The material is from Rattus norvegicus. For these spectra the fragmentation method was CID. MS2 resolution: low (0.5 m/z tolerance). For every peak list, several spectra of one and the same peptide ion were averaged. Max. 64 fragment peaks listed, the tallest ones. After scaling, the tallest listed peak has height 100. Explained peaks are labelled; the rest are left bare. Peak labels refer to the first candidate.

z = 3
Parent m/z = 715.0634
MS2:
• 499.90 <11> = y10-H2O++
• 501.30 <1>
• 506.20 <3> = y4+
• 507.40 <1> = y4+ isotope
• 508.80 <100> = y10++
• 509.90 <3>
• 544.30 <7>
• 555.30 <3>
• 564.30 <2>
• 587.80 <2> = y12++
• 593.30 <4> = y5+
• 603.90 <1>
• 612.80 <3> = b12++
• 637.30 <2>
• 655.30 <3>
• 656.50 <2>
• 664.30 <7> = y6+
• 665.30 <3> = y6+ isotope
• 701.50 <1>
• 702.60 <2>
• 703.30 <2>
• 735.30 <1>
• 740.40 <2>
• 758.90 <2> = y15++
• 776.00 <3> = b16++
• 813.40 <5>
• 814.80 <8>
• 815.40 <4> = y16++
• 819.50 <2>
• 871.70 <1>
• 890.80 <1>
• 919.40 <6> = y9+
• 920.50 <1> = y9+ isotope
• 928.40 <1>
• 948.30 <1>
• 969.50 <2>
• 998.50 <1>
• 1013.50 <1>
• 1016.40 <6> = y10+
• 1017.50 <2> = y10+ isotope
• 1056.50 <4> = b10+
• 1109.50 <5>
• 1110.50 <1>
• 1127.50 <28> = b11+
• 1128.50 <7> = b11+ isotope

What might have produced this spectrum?
SSILLIDKVSAPPSAASPFSR
Probability correct: 0.99